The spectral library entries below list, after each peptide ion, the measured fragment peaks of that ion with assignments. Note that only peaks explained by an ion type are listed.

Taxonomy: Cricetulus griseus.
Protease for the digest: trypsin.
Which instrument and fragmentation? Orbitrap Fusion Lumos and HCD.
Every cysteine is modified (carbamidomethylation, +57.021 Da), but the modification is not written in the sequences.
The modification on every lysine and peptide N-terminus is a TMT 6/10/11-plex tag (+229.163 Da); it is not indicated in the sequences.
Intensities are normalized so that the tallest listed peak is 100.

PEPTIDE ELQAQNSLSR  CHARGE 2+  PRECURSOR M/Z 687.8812
158.092 9 y_1-NH3
175.119 33 y_1
230.170 100 whole tag
245.125 11 y_2-NH3
331.218 21 a_1
359.214 39 b_1
472.297 24 b_2
600.356 46 b_3
671.393 26 b_4
678.876 14 precursor-H2O++
679.369 9 precursor-NH3++
704.369 7 y_6
775.406 13 y_7
799.451 23 b_5
903.464 21 y_8
913.494 19 b_6
982.515 8 b_7-H2O
1000.527 16 b_7
1016.549 38 y_9
Chance of being right: 99%